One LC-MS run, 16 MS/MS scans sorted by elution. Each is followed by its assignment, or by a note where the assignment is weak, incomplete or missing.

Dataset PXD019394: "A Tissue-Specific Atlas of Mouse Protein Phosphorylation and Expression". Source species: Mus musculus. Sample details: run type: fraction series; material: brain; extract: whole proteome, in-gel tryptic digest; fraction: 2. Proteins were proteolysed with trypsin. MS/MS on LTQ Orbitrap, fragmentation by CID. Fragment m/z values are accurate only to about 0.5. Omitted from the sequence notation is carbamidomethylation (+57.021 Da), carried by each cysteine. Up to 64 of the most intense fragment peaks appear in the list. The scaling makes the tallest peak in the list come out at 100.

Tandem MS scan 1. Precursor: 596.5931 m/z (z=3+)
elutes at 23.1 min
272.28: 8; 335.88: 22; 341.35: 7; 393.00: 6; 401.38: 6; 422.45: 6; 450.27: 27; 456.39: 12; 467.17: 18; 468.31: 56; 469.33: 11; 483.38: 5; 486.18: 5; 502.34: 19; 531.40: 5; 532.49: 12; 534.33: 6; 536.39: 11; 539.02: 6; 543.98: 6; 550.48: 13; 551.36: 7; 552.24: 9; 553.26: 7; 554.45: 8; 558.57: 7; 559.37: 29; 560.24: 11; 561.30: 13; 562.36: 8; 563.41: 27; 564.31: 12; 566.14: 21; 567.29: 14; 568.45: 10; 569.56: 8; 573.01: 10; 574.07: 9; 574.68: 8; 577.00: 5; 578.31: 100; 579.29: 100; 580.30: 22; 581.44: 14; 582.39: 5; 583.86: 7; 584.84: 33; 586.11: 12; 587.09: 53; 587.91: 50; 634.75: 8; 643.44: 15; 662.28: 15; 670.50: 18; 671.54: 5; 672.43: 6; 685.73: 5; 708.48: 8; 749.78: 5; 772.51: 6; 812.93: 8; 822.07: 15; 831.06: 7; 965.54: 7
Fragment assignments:
272.28 y2
335.88 y6^2
401.38 y3
502.34 y4
550.48 b10-H2O^2
559.37 b10^2
563.41 y10^2
643.44 b12^2
662.28 b6
670.50 y6
772.51 y14^2
Candidates:
1. DKDSSEPDENPATEPR selected as M+1 (65%)
2. DKDSSEPDEN[Deamidated]PATEPR (20%)
The extra dalton could be deamidation or an isotope peak.
Protein: Hepatic and glial cell adhesion molecule (Hepacam, Q640R3)

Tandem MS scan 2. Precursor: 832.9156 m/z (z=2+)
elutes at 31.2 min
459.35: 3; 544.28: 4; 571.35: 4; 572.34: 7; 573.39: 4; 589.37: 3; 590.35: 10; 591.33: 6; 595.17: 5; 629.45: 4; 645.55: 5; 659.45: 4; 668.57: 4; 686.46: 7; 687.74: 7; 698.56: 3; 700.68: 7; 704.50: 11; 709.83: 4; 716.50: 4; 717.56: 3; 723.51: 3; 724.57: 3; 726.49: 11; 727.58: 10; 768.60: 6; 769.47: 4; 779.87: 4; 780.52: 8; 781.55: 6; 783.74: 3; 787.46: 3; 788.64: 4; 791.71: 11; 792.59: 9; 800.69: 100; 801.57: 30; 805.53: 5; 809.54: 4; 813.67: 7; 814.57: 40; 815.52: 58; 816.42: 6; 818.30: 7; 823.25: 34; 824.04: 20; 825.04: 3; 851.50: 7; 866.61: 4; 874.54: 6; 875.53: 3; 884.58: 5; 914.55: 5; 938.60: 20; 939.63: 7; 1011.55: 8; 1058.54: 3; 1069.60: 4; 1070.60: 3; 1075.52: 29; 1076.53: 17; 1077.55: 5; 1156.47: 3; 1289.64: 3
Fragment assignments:
459.35 b4-NH3
571.35 b5-H2O
572.34 b5-NH3
589.37 b5
698.56 a6
723.51 y6
726.49 b6
780.52 y7
813.67 b7
823.25 precursor-H2O^2
851.50 y8
866.61 b8-H2O
884.58 b8
938.60 y9
939.63 y9+i
1058.54 y10-NH3
1069.60 b10
1070.60 b10+i
1075.52 y10
1076.53 y10+i
1289.64 y12
Candidates:
1. VFQTLHSAGQSSM[Oxidation]VR selected as M+1 (99%)
Elemental formula: C70H114N22O23S | Bonds covered: 7 of 14 | Protein: Huntingtin (Htt, P42859)

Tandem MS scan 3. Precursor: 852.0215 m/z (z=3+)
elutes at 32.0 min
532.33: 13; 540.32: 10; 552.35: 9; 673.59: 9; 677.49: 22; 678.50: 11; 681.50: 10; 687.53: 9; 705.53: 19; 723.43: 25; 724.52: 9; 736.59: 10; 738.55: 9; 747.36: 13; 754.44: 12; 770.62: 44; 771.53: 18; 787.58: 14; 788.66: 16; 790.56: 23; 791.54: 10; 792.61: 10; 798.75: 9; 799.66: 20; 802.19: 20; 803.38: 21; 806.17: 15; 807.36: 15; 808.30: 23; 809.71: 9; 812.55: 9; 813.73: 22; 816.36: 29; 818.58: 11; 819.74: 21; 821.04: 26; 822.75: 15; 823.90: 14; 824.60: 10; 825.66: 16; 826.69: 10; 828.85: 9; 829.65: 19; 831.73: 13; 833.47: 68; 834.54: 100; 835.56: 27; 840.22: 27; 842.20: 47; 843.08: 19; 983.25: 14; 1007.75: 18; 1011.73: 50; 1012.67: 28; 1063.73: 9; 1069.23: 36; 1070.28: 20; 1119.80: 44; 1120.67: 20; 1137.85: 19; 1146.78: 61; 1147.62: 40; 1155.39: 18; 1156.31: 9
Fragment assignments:
532.33 b5 or y9^2
540.32 y4
677.49 y5
678.50 y5+i
747.36 y13^2 or y21^3
770.62 y22^3
833.47 b17^2
1011.73 y19^2
1069.23 y20^2
1119.80 y21^2
1146.78 b22^2 or y22-H2O^2
1155.39 y22^2
Candidates:
1. DEATDGGGDN[Deamidated]KEGEDSSVIHYDDK (50%)
2. DEATDGGGDNKEGEDSSVIHYDDK selected as M+1 (40%)
The extra dalton could be deamidation or an isotope peak.
Protein: Chromodomain-helicase-DNA-binding protein 4 (Chd4, Q6PDQ2)

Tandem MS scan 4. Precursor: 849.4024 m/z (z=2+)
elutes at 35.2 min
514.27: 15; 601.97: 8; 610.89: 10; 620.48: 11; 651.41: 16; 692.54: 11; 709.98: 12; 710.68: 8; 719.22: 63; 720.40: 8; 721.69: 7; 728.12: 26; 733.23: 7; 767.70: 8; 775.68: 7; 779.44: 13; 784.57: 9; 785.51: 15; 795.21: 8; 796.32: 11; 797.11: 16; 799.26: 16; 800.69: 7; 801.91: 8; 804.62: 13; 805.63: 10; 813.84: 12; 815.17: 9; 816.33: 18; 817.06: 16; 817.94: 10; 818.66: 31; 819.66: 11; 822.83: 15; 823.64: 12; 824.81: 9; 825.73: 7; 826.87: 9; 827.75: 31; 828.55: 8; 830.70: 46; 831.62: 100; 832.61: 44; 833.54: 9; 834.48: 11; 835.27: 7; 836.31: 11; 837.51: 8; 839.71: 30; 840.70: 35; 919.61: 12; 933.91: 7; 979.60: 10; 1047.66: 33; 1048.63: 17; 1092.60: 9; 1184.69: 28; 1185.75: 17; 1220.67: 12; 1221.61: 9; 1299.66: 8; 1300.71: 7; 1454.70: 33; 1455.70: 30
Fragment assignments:
514.27 b4
651.41 b5
692.54 b12^2
719.22 y13^2 or y6
728.12 b13^2
779.44 b7
799.26 y14^2
818.66 y7
819.66 y7+i
840.70 precursor-H2O^2
919.61 y8
979.60 b9
1047.66 y10
1048.63 y10+i
1092.60 b10
1184.69 y11
1185.75 y11+i
1220.67 b11
1221.61 b11+i
1299.66 y12
1300.71 y12+i
1454.70 b13
1455.70 b13+i
Candidates:
1. TCHDHGATVLQYAPK (99%)
Elemental formula: C73H112N22O23S | Precursor mass error: -5.2 ppm | Bonds covered: 11 of 14 | Protein: DmX-like protein 2 (Dmxl2, Q8BPN8)

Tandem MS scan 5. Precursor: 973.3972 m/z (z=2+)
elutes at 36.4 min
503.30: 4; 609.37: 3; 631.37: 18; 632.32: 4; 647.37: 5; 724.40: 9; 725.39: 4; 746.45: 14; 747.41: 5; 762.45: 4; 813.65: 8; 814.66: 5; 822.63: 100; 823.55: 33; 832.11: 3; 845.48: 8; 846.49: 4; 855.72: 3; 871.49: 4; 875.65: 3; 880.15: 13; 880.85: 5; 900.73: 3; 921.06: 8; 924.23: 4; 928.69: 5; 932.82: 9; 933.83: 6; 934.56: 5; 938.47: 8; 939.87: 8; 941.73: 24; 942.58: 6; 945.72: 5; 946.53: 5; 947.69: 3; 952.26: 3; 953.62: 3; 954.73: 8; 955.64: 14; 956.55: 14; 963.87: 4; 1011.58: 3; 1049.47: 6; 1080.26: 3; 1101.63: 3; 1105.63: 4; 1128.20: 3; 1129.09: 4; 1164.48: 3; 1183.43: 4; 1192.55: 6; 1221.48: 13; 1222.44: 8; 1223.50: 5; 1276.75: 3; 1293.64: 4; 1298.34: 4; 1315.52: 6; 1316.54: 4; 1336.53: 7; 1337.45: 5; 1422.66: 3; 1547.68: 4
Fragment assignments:
609.37 b6
647.37 y6
724.40 b7
762.45 y7
822.63 y16^2
880.15 y17^2
934.56 y9
1049.47 y10
1164.48 y11
1183.43 b12
1221.48 y12
1222.44 y12+i
1336.53 y13
1337.45 y13+i
Candidates:
1. ADDPPLDGDDGDDEGNLSK selected as M+1 (99%)
Elemental formula: C77H117N21O38 | Bonds covered: 9 of 18 | Protein: Voltage-dependent T-type calcium channel subunit alpha (Cacna1g, Q5SUF7)

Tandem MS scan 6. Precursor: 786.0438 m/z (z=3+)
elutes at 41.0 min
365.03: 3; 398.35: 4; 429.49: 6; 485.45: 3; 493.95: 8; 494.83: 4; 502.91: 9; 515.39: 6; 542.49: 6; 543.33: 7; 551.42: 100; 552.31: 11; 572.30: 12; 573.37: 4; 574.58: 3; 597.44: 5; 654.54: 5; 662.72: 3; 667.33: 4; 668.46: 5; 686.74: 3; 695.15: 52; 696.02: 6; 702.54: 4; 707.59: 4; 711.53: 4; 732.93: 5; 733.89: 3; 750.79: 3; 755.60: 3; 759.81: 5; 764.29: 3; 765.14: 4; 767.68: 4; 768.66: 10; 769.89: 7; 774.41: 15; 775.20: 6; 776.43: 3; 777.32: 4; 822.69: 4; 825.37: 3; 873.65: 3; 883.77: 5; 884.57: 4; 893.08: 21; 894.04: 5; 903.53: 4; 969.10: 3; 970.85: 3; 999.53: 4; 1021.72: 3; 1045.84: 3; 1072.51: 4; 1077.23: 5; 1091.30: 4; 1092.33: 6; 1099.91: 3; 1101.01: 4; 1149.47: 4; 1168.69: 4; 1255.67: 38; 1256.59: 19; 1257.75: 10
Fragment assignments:
493.95 b9^2
551.42 b10^2
572.30 b6
573.37 b6+i
668.46 b12^2
768.66 b14^2
825.37 b15^2
893.08 y16^2
969.10 b18^2
1168.69 y11
1255.67 y12
1256.59 y12+i
Candidates:
1. RGVSGDREEN[Deamidated]SFSLNSSISSAR (95%)
Elemental formula: C94H154N32O39 | Precursor mass error: +1.9 ppm | Bonds covered: 8 of 21 | Protein: Microtubule-associated protein 2 (Map2, P20357)

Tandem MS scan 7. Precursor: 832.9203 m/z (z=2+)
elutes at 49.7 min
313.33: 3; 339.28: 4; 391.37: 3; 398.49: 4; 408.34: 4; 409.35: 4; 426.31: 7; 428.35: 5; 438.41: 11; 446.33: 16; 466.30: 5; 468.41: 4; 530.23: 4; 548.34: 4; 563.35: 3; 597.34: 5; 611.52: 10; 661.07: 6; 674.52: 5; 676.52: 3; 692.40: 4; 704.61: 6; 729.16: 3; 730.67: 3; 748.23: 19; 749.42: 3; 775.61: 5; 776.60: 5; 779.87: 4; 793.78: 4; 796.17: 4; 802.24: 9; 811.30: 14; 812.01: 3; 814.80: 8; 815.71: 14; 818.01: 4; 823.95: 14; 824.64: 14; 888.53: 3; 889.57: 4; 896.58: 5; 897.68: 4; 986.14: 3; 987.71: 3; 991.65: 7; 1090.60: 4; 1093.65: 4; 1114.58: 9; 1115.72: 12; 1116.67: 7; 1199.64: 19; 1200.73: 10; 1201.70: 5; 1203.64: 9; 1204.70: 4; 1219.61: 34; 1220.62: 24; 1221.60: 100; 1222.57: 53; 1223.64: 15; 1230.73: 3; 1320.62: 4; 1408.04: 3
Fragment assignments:
426.31 b5-H2O
428.35 y4-H2O
446.33 y4
611.52 y11^2
661.07 y12^2
674.52 y6
704.61 y13^2
748.23 y14^2
823.95 precursor-H2O^2
896.58 y8
991.65 b10
1090.60 b11
1203.64 y11-H2O
1219.61 b12
1220.62 b12+i
1221.60 y11
1222.57 y11+i
1320.62 y12
Candidates:
1. GLSSVPEVAEVEPTTK with a sodium ion in place of a proton (+21.982 Da); the site is not settled (90%)
Protein: Microtubule-associated protein 2 (Map2, P20357)

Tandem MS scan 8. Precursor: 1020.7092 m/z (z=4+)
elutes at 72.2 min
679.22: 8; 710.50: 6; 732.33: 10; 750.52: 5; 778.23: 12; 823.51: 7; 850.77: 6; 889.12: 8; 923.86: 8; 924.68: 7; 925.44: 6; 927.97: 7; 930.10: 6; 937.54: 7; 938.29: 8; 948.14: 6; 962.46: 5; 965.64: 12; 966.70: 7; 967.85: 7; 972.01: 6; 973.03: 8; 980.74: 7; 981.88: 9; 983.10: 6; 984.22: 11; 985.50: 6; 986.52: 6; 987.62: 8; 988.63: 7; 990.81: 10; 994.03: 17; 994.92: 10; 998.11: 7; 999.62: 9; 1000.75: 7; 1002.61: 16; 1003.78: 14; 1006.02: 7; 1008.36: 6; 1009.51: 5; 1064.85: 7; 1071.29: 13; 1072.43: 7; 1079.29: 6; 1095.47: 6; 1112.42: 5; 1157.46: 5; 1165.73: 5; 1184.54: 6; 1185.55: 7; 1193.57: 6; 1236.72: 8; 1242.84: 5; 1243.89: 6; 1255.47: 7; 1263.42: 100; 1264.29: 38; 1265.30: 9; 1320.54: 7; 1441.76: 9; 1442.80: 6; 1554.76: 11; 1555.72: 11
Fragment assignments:
679.22 y6
732.33 b6
750.52 y7
965.64 y9
966.70 y9+i
1165.73 y11
1236.72 y12
1263.42 y24^2
1441.76 b12
1442.80 b12+i
1554.76 b13
1555.72 b13+i
Candidates:
1. DEQEETPEIIEQIPASESNVEEM[Oxidation]AQAAESQANDVGFK selected as M+1 (40%)
2. DEQEETPEIIEQIPASESN[Deamidated]VEEM[Oxidation]AQAAESQANDVGFK (30%)
3. DEQEETPEIIEQIPASESNVEEM[Oxidation]AQ[Deamidated]AAESQANDVGFK (5%)
The extra dalton could be deamidation or an isotope peak.

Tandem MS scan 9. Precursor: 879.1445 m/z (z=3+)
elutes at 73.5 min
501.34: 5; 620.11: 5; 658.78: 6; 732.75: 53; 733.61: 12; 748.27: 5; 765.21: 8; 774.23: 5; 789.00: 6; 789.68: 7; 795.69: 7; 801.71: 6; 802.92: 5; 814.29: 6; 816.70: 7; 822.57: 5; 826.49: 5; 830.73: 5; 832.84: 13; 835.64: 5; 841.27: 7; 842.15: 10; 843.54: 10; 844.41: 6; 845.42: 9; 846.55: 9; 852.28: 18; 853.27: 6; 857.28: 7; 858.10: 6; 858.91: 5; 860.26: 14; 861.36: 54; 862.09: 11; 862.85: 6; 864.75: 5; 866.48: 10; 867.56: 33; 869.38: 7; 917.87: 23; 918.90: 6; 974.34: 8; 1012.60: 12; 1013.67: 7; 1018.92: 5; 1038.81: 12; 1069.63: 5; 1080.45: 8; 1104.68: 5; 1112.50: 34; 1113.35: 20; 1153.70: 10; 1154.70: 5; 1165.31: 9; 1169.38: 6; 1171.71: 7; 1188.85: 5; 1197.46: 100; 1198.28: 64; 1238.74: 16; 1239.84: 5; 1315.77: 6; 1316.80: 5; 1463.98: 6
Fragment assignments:
501.34 y5
620.11 y12^2
732.75 y14^2
789.00 y15^2
832.84 y16^2
861.36 y17^2
917.87 y18^2
974.34 y19^2
1012.60 y10
1013.67 y10+i
1038.81 y20^2
1112.50 y21^2
1153.70 b11-H2O
1171.71 b11
1197.46 y23^2
1238.74 y12
1239.84 y12+i
1463.98 y14
Candidates:
1. LQGIM[Oxidation]ELLGSIPKPEPVTDVSAPAR selected as M+1 (99%)
Elemental formula: C116H196N30O37S | Bonds covered: 12 of 24 | Protein: Intermembrane lipid transfer protein VPS13A (Vps13a, Q5H8C4)

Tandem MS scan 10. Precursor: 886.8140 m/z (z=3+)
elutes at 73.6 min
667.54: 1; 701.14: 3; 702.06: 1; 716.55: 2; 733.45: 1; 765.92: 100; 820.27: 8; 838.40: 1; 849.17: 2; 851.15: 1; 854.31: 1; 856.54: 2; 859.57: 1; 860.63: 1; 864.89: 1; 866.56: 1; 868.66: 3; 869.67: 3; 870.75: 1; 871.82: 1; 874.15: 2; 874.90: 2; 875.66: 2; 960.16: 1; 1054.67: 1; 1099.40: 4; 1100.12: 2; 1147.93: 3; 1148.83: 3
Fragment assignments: no assignments
Candidates: unknown

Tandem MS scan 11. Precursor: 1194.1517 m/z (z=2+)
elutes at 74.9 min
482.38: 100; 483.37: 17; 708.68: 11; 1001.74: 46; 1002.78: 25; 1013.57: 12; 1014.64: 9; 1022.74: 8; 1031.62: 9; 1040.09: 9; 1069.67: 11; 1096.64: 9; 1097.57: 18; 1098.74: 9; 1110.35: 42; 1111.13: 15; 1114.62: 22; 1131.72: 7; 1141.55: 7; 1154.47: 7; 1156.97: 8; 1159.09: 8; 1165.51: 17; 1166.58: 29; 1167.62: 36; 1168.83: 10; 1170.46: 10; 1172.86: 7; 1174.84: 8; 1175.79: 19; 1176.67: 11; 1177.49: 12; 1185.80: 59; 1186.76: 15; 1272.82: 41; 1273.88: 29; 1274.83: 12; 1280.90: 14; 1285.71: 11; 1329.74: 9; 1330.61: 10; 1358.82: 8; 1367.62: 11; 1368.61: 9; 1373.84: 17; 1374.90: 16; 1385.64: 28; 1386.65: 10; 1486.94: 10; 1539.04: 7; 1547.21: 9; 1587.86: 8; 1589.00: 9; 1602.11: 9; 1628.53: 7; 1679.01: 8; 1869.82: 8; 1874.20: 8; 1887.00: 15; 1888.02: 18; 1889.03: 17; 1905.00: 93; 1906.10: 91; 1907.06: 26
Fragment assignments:
482.38 y4
483.37 y4+i
708.68 y6
1001.74 y9
1002.78 y9+i
1013.57 b10
1014.64 b10+i
1022.74 y20^2
1096.64 b11-H2O
1097.57 b11-NH3
1098.74 b11-NH3+i
1114.62 b11
1185.80 y11
1186.76 y11+i
1272.82 y12
1273.88 y12+i
1367.62 b14-H2O
1368.61 b14-H2O+i
1373.84 y13
1374.90 y13+i
1385.64 b14
1386.65 b14+i
1486.94 y14
1679.01 b17
1874.20 y18
1887.00 b19-H2O
1905.00 b19
1906.10 b19+i
Candidates:
1. DNLGISADNLTSPSPPVLIPPLR selected as M+1 (90%)
Elemental formula: C106H176N28O34 | Bonds covered: 9 of 22 | Protein: Ral GTPase-activating protein subunit alpha-1 (Ralgapa1, Q6GYP7)

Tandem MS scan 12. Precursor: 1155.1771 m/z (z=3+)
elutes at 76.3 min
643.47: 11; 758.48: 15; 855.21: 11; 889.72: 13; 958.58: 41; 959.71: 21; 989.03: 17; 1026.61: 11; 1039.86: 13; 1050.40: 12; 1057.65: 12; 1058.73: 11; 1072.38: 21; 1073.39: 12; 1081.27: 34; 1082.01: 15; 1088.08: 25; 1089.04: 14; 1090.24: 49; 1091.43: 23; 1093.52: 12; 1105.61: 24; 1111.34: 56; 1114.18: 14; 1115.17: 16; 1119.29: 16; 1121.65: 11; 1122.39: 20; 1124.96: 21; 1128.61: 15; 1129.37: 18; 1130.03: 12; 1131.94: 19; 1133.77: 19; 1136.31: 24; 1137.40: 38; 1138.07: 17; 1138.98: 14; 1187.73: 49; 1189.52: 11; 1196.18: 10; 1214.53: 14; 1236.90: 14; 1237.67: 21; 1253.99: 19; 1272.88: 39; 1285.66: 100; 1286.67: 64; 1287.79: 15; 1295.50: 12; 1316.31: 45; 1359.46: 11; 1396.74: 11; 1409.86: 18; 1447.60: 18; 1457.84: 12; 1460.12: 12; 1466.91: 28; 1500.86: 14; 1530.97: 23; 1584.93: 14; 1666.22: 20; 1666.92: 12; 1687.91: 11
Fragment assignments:
643.47 y5 or y11^2
758.48 y6
889.72 b18^2
958.58 y8
959.71 y8+i
1050.40 y17^2
1057.65 y9
1072.38 b12-H2O
1073.39 b12-H2O+i
1081.27 b21-H2O^2
1090.24 b21^2
1093.52 y18^2
1137.40 y19^2
1187.73 y20^2
1253.99 b24^2
1272.88 y22^2
1285.66 y11
1286.67 y11+i
1316.31 y23^2
1396.74 y12-NH3
1466.91 y25^2 or b28-H2O^2
1500.86 y13
1530.97 y27^2
Candidates:
1. SDGGSGADWSAVTSSQFDWSQPMVTVDEEPLR plus a sodium ion in place of a proton (+21.982 Da), site not determined (40%)

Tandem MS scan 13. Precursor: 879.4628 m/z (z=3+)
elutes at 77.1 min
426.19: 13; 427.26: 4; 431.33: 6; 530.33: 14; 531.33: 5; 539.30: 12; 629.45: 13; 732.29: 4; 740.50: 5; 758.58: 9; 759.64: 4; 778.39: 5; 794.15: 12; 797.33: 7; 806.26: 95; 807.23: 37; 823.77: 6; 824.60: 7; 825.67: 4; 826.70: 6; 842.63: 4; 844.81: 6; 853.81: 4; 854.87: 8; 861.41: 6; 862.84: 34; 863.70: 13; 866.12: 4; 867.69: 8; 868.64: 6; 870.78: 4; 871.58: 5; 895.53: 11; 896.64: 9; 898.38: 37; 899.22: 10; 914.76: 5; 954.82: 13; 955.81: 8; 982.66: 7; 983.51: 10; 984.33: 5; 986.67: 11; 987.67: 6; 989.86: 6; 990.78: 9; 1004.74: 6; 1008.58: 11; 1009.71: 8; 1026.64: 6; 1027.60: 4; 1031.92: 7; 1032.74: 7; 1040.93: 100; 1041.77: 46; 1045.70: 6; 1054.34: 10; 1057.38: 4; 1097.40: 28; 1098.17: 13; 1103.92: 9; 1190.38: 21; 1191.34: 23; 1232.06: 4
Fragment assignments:
426.19 b3-H2O
431.33 y3
530.33 y4
531.33 y4+i
539.30 b4-H2O
629.45 y5
740.50 y6-H2O
758.58 y6
759.64 y6+i
794.15 y20^3
806.26 y13^2
842.63 b7
862.84 y14^2
871.58 y7
895.53 b8-H2O
898.38 y15^2
954.82 y16^2
983.51 y17^2
986.67 y8
987.67 y8+i
1004.74 b17^2
1008.58 b9-H2O
1009.71 b9-H2O+i
1026.64 b9
1027.60 b9+i
1040.93 y18^2
1054.34 b18^2
1097.40 y19^2
1103.92 b19^2
1190.38 y20^2
Candidates:
1. EQWLN[Deamidated]GLALPERLEDLEVVQQR (85%)
Elemental formula: C116H186N32O38 | Precursor mass error: +2.3 ppm | Bonds covered: 14 of 21 | Protein: Spectrin beta chain (Sptbn2, Q68FG2)

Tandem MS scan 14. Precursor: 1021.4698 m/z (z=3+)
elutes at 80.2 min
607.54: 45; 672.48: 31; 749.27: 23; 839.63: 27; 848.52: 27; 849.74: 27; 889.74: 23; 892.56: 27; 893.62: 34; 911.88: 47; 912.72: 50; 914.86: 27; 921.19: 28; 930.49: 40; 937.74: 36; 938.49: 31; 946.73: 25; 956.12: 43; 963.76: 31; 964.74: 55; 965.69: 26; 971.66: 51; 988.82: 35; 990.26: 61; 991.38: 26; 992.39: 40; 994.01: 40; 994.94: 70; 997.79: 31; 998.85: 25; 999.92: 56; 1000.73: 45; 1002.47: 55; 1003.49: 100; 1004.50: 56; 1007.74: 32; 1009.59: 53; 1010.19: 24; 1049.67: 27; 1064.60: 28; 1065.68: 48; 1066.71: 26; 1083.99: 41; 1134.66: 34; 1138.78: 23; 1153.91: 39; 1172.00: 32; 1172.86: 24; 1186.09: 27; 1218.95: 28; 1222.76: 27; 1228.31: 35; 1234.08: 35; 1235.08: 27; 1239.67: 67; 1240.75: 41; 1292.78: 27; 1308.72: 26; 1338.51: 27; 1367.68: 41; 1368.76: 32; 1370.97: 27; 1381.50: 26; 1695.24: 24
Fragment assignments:
607.54 y5
911.88 b15^2
946.73 b16-H2O^2 or y8-H2O
964.74 y8
965.69 y8+i
1002.47 y25^3
1049.67 b18^2
1065.68 y9
1066.71 y9+i
1222.76 y11-NH3
1228.31 b21^2
1234.08 y21^2
1239.67 y11
1240.75 y11+i
1367.68 y12
1368.76 y12+i
1370.97 b24^2
1381.50 y23^2
Candidates:
1. GNEFFCYDLSHNPIQSSTDEITLAFR selected as M+1 (60%)
2. GN[Deamidated]EFFCYDLSHNPIQSSTDEITLAFR (25%)
The extra dalton could be deamidation or an isotope peak.

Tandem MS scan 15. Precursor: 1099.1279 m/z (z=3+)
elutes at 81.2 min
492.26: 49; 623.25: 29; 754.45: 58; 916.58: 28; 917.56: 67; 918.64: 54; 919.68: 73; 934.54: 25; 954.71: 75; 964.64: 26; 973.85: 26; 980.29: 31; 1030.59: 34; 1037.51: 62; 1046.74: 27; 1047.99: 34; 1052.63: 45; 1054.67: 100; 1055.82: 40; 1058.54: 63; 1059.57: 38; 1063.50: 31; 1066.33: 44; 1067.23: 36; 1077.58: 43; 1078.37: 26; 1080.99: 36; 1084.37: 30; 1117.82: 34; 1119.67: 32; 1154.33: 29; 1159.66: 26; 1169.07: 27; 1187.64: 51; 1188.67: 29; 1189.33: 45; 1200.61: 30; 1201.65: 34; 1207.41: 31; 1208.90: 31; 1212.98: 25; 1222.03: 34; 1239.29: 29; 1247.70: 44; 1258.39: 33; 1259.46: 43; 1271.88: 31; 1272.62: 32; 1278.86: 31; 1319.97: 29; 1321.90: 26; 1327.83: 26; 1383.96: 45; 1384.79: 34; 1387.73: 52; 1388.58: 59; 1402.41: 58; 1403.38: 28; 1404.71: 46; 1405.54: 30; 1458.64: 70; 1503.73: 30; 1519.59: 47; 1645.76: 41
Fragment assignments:
492.26 y4
623.25 y5
754.45 y6
916.58 b7
917.56 y7
954.71 y15^2
1030.59 y8
1054.67 y17^2
1058.54 b9
1059.57 b9+i
1154.33 y19^2
1159.66 y9
1187.64 b10
1188.67 b10+i
1247.70 y21^2
1327.83 b22-H2O^2
1387.73 b12
1402.41 b23^2
1503.73 y12
Candidates:
1. AQQYYFDAAEAEAWM[Oxidation]SEQELYMMSEEK selected as M+1 (90%)
Elemental formula: C144H204N32O51S3 | Bonds covered: 13 of 26 | Protein: Spectrin beta chain, non-erythrocytic 1 (Sptbn1, Q62261)

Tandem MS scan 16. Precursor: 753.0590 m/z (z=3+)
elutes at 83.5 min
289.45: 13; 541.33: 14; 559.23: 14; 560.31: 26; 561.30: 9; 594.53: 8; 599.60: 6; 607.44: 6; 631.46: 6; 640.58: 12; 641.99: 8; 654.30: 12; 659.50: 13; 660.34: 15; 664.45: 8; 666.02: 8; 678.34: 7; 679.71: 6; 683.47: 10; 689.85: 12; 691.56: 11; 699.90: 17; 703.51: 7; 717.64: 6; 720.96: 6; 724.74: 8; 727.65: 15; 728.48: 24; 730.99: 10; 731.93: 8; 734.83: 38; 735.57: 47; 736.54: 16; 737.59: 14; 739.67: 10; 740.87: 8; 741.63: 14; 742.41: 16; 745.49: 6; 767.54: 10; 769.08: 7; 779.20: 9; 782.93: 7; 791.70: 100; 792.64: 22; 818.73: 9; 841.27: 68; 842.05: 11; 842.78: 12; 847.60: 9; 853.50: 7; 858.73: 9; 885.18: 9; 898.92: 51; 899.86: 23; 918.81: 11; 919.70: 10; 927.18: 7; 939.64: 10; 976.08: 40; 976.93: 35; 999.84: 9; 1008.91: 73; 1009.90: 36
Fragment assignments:
289.45 y2 or b5^2
541.33 y4
559.23 b5-H2O
560.31 b5-NH3
561.30 b5-NH3+i
594.53 b11-H2O^2
599.60 y16^3
654.30 y5
734.83 y13^2
767.54 y6
791.70 y14^2
841.27 y15^2
898.92 y16^2
939.64 y8
976.08 b18-H2O^2
1008.91 y18^2
Candidates:
1. QIGYDVLAEDTITALLHN[Deamidated]NR (65%)
2. QIGYDVLAEDTITALLHNN[Deamidated]R (30%)
These differ only in where the modification sits.
Protein: Inositol 1,4,5-trisphosphate-gated calcium channel ITPR1 (Itpr1, P11881)